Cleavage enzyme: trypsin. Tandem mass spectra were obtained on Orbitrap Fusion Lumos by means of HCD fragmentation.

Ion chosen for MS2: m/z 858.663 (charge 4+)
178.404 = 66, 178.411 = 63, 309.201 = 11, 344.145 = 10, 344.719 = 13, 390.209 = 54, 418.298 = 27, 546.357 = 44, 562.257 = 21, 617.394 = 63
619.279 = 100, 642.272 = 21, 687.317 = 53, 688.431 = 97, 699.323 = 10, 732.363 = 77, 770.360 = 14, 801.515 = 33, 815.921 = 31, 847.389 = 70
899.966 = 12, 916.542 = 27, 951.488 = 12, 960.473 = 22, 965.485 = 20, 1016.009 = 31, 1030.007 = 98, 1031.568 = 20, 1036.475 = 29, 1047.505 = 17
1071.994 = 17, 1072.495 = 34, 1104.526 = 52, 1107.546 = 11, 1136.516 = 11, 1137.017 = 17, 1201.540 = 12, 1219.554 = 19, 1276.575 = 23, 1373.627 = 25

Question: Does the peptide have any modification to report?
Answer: The answer is yes: a TMTpro tag on the N-terminus and deamidation on N20.

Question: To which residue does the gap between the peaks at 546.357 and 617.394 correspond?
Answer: With a residue mass of 71.037, alanine (A) matches the gap of 71.037.

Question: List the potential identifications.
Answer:
1) (tmtpro)-LQAALDDEEAGGRPAMEPGN(deam)GSLDLGGDSAGR (prob. 0.98)

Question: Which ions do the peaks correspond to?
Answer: internal LDD (344.15), y4 (390.21), b1 (418.30), b2 (546.36), y6 (562.26), b3 (617.39), y7 (619.28), y15++ (687.32), b4 (688.43), y8 (732.36), b5 (801.52), b13++ (815.92), y9 (847.39), b15++ (899.97), b6 (916.54), y10 (960.47), b16++ (965.49), b17++ (1030.01), b7 (1031.57), y22++ (1036.48), y11 (1047.51), y23++ (1071.99), y23++ 13C (1072.50), y12 (1104.53), y24++ (1136.52), y24++ 13C (1137.02), y13-H2O (1201.54), y13 (1219.55), y14 (1276.58), y15 (1373.63)